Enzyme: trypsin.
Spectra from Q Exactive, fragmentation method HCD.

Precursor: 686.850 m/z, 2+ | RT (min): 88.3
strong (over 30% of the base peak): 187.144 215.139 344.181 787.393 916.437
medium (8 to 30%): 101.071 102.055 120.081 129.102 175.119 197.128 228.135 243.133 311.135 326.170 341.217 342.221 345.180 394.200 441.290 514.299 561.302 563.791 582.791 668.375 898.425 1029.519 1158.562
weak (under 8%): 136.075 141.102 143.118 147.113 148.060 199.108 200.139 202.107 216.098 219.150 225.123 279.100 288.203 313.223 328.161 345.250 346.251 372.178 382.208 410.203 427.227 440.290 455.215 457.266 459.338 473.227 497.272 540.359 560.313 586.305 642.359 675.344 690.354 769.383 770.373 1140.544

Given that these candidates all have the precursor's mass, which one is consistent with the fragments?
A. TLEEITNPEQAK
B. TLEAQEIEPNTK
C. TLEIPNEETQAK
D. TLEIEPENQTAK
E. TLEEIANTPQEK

D, TLEIEPENQTAK. Matches among the b and y ions: 9 for A, 5 for B, 8 for C, 11 for D and 9 for E.

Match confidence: 0.99
Fragment ions:
147.113,y1
561.302,y5
787.393,y7
394.200,y7++
916.437,y8
1029.519,y9
1158.562,y10
215.139,b2
344.181,b3
457.266,b4
586.305,b5
129.102,y1-H2O
200.139,y2-H2O
769.383,y7-H2O
770.373,y7-NH3
898.425,y8-H2O
1140.544,y10-H2O
197.128,b2-H2O
326.170,b3-H2O
187.144,a2
225.123,internal LE-H2O
243.133,internal LE
372.178,internal EIE
101.071,immonium Q
102.055,immonium E